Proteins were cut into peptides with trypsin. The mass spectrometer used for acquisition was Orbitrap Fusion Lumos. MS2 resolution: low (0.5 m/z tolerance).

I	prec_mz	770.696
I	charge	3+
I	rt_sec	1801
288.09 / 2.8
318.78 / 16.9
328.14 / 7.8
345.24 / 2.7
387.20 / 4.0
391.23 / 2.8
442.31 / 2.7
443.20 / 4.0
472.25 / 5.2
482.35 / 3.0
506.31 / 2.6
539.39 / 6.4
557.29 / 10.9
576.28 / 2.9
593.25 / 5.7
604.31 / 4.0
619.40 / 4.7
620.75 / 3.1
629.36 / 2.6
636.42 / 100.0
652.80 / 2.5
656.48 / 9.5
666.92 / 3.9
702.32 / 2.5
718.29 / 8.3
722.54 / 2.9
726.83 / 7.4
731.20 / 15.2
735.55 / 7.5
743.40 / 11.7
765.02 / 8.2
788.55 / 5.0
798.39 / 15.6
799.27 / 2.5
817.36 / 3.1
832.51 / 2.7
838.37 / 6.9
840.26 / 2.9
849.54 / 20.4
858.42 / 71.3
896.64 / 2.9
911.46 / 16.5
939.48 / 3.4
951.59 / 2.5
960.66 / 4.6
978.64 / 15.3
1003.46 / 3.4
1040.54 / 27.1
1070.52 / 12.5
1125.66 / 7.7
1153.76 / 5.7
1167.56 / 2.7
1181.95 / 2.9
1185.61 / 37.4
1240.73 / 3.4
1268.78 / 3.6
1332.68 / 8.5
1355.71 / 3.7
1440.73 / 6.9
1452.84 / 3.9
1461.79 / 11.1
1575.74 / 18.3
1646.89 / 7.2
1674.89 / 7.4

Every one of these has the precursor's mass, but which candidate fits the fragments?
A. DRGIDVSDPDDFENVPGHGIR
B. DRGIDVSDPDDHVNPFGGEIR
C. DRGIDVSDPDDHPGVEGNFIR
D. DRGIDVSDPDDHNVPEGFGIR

The answer is A. b and y ions matched in the spectrum: 30 for A, 16 for B, 18 for C and 17 for D.

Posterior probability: 98%
Peak annotations:
y6^2+: 318.78
y3: 345.24
b4: 442.31
y4: 482.35
y5: 539.39
b5: 557.29
b11^2+: 593.25
y6-NH3: 619.40
y6: 636.42
b6: 656.48
b12^2+: 666.92
b13^2+: 731.20
y7: 735.55
b7: 743.40
parent-H2O^3+: 765.02
b14^2+: 788.55
y8-NH3: 832.51
y8: 849.54
b8: 858.42
y9-H2O: 960.66
y9: 978.64
b10: 1070.52
y10: 1125.66
b11-H2O: 1167.56
b11: 1185.61
y11: 1240.73
b12: 1332.68
y12: 1355.71
y13: 1452.84
b13: 1461.79
b14: 1575.74
b15: 1674.89